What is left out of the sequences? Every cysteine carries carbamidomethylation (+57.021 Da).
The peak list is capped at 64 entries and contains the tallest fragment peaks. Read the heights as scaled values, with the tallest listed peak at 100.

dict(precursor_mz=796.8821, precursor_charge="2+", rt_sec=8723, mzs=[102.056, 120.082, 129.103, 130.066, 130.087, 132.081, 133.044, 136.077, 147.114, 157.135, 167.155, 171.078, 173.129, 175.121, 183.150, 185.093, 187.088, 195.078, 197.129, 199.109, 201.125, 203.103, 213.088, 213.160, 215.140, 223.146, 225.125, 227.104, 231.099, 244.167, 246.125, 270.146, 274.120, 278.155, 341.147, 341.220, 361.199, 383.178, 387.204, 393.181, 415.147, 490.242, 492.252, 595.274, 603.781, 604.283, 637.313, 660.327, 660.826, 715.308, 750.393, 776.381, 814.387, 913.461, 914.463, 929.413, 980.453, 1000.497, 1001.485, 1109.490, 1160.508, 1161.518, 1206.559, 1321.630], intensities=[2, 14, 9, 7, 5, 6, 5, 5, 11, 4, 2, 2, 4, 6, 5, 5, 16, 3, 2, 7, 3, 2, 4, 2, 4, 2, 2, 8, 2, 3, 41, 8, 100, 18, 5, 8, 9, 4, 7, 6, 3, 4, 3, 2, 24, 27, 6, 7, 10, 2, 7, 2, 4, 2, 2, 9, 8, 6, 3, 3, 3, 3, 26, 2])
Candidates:
* SWLPQ[Deamidated]NCTLVDMK - 95%
Matched intensity: 65%
Cleavages seen: 8 of 12
Species: Homo sapiens
Stretches of unproven order: S1-W2, N6-L9
Interpreted peaks:
m/z 129.103: y1-H2O
m/z 130.087: y1-NH3
m/z 133.044: C(cam) immonium
m/z 147.114: y1
m/z 197.129: TL-H2O internal
m/z 199.109: PQ[Deamidated]-CO internal
m/z 213.160: LV internal
m/z 215.140: TL internal
m/z 227.104: PQ[Deamidated] internal
m/z 246.125: a2
m/z 274.120: b2
m/z 278.155: y2
m/z 341.147: PQ[Deamidated]N internal
m/z 387.204: b3
m/z 393.181: y3
m/z 492.252: y4
m/z 595.274: y10-NH3++
m/z 603.781: y10++
m/z 604.283: y10++ isotope
m/z 660.327: y11++
m/z 660.826: y11++ isotope
m/z 715.308: PQ[Deamidated]NCTL internal
m/z 980.453: y8
m/z 1109.490: y9
m/z 1206.559: y10

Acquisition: Sample organism: Homo sapiens. The sample: method: Q Exactive, LC-MS/MS. Peptides were generated by digestion with trypsin. How were the ions fragmented? By HCD.